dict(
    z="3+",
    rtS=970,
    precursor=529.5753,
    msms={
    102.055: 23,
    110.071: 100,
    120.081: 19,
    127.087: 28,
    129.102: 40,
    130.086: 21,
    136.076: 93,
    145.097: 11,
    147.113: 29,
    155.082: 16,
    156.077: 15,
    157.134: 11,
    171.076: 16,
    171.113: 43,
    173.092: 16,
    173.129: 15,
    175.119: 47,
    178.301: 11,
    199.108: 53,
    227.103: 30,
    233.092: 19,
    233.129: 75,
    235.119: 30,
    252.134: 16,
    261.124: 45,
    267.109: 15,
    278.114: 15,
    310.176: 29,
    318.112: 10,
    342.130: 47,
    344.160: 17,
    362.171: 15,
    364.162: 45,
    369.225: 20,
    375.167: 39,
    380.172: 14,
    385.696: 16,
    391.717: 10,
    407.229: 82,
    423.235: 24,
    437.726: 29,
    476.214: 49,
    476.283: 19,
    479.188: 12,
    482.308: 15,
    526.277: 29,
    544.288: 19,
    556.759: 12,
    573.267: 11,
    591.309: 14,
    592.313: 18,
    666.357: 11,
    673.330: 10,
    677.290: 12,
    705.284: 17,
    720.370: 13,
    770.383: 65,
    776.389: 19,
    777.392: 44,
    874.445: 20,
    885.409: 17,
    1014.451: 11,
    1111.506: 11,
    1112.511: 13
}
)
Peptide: TPYNPEDPEHPYK
Match confidence: very strong, 99%
Mods: none | Chemical formula: C72H99N17O24 | Error: -0.5 ppm | Matched intensity: 68% | Source protein: Nidogen (O3P69_001683, A0AAW0V3S5) | Position in protein: 758-770 | Order taken from the database: T1-P2
Peak identities: [(102.055, "imm(E)"), (110.071, "imm(H)"), (129.102, "y1-H2O"), (130.086, "y1-NH3"), (136.076, "imm(Y)"), (147.113, "y1"), (171.113, "a2"), (199.108, "b2"), (227.103, "internal-PE"), (233.129, "internal-PY-CO"), (235.119, "internal-HP"), (261.124, "internal-PY"), (267.109, "internal-EH"), (278.114, "internal-YN"), (310.176, "y2"), (342.130, "internal-PED"), (344.160, "b3-H2O"), (362.171, "b3"), (364.162, "internal-PEH"), (375.167, "internal-PYN"), (385.696, "y6²⁺"), (407.229, "y3"), (476.214, "b4"), (479.188, "internal-DPEH"), (526.277, "y4-H2O"), (544.288, "y4"), (573.267, "b5"), (673.330, "y5"), (705.284, "internal-PEDPEH"), (770.383, "y6"), (885.409, "y7"), (1014.451, "y8"), (1111.506, "y9"), (1112.511, "y9 isotope")]

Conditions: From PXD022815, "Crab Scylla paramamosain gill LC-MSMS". The biological material was derived from Scylla paramamosain. The protein sample was treated with trypsin for digestion. Acquired on Orbitrap Fusion Lumos with HCD.